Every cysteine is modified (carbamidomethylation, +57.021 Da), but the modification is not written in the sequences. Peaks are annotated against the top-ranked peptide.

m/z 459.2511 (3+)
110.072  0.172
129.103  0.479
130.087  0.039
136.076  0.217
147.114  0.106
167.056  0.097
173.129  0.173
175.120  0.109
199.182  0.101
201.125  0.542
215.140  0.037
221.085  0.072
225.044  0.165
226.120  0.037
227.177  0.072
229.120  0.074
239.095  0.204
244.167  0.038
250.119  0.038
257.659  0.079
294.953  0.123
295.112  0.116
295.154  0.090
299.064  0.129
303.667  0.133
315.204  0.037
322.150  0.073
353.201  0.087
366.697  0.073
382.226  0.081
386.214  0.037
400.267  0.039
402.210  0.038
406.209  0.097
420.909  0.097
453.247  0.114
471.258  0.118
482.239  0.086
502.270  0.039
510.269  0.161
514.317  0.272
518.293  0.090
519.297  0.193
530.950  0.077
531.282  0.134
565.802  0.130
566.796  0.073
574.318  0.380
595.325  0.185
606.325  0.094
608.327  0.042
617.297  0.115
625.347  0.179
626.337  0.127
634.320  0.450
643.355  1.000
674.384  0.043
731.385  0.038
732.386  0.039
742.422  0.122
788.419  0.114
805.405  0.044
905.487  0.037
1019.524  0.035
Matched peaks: y5 at 643.355; b2 at 201.125; y1-H2O at 129.103; y4 at 514.317; imm. Y at 136.076; y5-H2O at 625.347; a2 at 173.129; y8++ at 510.269; y5-NH3 at 626.337; y6 at 742.422; b5-NH3 at 617.297; y7++ at 453.247; y1 at 147.114; b10-H2O++ at 606.325; y4++ at 257.659; int(VE) at 229.120; b9++ at 566.796; y3 at 400.267; y1-NH3 at 130.087; y2 at 244.167; y7 at 905.487; y8 at 1019.524
Proposed peptide: TVRNYVENRPK
Conf.: 0.90
PTMs: none | Formula: C59H98N20O18 | Monoisotopic mass: 1374.7368 Da | Precursor error: -3.9 ppm | Intensity explained: 48% | Bond coverage: 9 of 10 | Neutral mass: 1374.731 Da | Order not fixed by the main ion series: T1-V2

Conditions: Organism(s): Homo sapiens. Which fragmentation method? HCD.